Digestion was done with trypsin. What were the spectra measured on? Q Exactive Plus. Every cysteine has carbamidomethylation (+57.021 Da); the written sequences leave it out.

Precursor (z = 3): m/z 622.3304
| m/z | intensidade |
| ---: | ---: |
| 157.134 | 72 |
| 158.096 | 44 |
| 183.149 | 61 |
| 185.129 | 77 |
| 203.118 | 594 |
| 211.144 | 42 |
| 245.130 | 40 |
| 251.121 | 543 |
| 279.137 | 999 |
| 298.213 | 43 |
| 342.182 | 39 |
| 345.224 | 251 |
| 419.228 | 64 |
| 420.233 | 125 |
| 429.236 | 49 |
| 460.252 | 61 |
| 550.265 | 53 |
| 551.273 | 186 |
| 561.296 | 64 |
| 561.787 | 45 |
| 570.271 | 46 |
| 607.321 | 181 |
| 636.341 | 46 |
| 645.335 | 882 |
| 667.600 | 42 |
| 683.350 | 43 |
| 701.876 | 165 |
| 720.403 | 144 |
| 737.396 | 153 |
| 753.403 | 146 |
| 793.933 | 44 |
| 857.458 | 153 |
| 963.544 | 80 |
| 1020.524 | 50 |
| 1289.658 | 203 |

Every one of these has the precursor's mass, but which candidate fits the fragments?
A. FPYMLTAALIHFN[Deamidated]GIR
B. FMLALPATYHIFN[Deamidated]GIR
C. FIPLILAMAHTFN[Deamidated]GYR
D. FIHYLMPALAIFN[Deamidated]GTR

Best fit: B
Compare the matched b and y ions: 6 for A, 13 for B, 0 for C and 1 for D.

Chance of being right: 99%
Fragment assignments: 345.224 = y3 | 460.252 = y4 | 607.321 = y5 | 720.403 = y6 | 857.458 = y7 | 429.236 = y7^2 | 1020.524 = y8 | 561.296 = y9^2 | 1289.658 = y11 | 645.335 = y11^2 | 701.876 = y12^2 | 737.396 = y13^2 | 793.933 = y14^2 | 251.121 = a2 | 157.134 = int. LA-CO | 183.149 = int. LP-CO | 185.129 = int. LA | 211.144 = int. LP | 245.130 = int. ML | 298.213 = int. LAL | 570.271 = int. PATYH | 683.350 = int. PATYHI